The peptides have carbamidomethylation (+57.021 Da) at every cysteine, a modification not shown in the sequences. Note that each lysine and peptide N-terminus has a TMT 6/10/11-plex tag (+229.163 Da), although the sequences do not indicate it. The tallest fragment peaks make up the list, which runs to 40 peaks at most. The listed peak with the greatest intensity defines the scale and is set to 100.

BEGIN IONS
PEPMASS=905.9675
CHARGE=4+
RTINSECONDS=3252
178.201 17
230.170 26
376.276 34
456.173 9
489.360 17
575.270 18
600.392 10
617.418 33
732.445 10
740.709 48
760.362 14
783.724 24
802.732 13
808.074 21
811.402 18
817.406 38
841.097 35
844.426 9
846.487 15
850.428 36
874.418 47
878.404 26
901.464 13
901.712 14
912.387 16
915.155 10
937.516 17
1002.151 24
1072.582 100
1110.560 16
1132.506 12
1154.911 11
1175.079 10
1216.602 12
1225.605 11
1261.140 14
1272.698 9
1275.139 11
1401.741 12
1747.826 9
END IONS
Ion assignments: 1072.582 -> y7, 740.709 -> b17^3+, 874.418 -> b15^2+, 817.406 -> b19^3+, 850.428 -> b20^3+, 376.276 -> y1, 617.418 -> y3, 878.404 -> b7, 230.170 -> intact tag, 783.724 -> b18^3+, 1002.151 -> b24^3+, 575.270 -> b9^2+, 489.360 -> y2, 937.516 -> y12^2+, 1110.560 -> b17^2+, 846.487 -> y5, 760.362 -> b13^2+, 901.712 -> prec-NH3^4+, 901.464 -> prec-H2O^4+, 1401.741 -> y10, 1132.506 -> b9-NH3, 1216.602 -> b19-H2O^2+, 1275.139 -> b20^2+, 1225.605 -> b19^2+, 600.392 -> y3-NH3, 732.445 -> y4, 1175.079 -> b18^2+, 915.155 -> y20^3+, 1747.826 -> b15, 456.173 -> int PEND, 1272.698 -> y9
Candidates, best first:
  GSSNTSDRDLAGELDKDETVPENDQIK	almost certain
Molecular formula: C142[13C]12H253N38[15N]3O58
Mass error: -0.4 ppm
Intensity explained: 82%
Taxon: Mus musculus
Order not shown by the fragments: G1-D7, R8-D9, L10-E13, L14-D15, K16-D17, P21-E22

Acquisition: Sample organism: Mus musculus. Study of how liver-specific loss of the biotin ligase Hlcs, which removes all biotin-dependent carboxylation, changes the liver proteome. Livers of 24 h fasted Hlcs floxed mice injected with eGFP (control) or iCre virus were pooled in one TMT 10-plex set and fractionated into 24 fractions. Sample details: run type: fraction series; material: liver; genotype: Hlcs floxed; time: 24 h fasted; tmt mix: eGFP-injected control and iCre-injected Hlcs liver knockout; fraction: 22. Protein digestion was performed with trypsin. Precursors were fragmented using HCD; instrument: Orbitrap Fusion Lumos.